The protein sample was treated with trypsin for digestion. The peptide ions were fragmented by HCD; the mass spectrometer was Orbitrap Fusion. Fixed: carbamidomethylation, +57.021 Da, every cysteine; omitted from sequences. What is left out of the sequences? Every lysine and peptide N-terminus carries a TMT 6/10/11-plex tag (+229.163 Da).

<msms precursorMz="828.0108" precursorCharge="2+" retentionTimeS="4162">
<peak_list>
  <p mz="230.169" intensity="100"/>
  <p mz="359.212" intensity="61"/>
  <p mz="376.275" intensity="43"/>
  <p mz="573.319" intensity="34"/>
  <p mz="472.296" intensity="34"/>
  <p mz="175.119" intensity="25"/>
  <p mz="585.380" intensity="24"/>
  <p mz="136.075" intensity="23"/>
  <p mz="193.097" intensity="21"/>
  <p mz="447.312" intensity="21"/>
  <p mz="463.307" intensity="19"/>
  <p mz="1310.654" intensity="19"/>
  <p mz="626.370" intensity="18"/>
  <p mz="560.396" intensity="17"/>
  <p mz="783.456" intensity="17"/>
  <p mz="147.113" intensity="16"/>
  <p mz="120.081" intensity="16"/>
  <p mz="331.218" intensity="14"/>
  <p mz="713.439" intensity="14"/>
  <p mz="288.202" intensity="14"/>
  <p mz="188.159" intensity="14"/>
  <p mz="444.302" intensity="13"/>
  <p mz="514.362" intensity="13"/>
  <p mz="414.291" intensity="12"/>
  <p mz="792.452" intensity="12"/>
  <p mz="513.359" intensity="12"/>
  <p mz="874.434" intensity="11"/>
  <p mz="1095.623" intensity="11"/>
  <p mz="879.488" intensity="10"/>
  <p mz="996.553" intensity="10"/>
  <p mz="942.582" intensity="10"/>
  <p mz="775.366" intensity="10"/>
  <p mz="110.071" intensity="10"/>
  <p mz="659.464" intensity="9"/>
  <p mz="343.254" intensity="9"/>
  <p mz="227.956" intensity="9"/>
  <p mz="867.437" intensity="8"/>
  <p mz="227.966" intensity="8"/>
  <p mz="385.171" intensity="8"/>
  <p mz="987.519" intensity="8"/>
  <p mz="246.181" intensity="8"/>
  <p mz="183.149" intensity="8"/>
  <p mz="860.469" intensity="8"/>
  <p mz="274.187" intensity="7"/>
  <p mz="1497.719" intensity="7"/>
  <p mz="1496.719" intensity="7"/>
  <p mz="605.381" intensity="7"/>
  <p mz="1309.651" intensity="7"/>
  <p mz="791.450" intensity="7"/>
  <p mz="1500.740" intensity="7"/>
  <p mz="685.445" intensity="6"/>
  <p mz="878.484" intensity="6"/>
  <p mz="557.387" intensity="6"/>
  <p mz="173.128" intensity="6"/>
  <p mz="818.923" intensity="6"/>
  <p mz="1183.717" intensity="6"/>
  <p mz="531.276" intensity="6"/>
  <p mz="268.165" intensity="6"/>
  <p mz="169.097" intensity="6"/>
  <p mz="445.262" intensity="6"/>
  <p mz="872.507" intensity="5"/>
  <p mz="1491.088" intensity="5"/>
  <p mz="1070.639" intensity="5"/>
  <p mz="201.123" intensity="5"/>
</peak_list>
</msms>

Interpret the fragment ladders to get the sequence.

The precursor is at m/z 828.0108, its charge is 2+, and its neutral mass is 1654.007 Da.

Starting from water plus a proton (19.018), the y series reads from the C-terminus:
y1 376.275: +357.257 = K(+229.16)
y2 447.312: +71.037 = A
y3 560.396: +113.084 = L/I
y4 659.464: +99.068 = V
y? 942.582: +283.118 = a gap (could be P + W, in either order)
y? 1070.639: +128.057 = Q
y? 1183.717: +113.078 = L/I
Final y -> MH+: 471.30 = a gap (could be E + L/I, after taking off the terminal +229.16, in either order)

From the N-terminus, the b series, with one proton (1.007) as its origin:
b1 359.212: +358.205 = E with the terminal +229.16
b2 472.296: +113.084 = L/I
b3 585.380: +113.084 = L/I
b4 713.439: +128.059 = Q
b? 996.553: +283.114 = a gap (could be P + W, in either order)
b? 1095.623: +99.070 = V
From the last b ion up to MH+ less water: 541.38 = an unassigned stretch

That gives ELLQ[283.114]VLAK; these steps do not settle the rest. I and L are not distinguished.

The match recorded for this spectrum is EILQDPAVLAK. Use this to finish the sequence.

DPA accounts for the 283.114 gap (calc. 283.117).
The whole peptide comes to 1654.007 Da, against 1654.007 measured.

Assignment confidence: confident
Labelled peaks: intact tag = 230.169 | b1 = 359.212 | y1 = 376.275 | b2 = 472.296 | b3 = 585.380 | y2 = 447.312 | y3 = 560.396 | a1 = 331.218 | b4 = 713.439 | a2 = 444.302 | b8 = 1095.623 | b7 = 996.553 | y7 = 942.582 | y4 = 659.464 | a4 = 685.445 | a3 = 557.387 | y9 = 1183.717 | internal PAV = 268.165 | y8 = 1070.639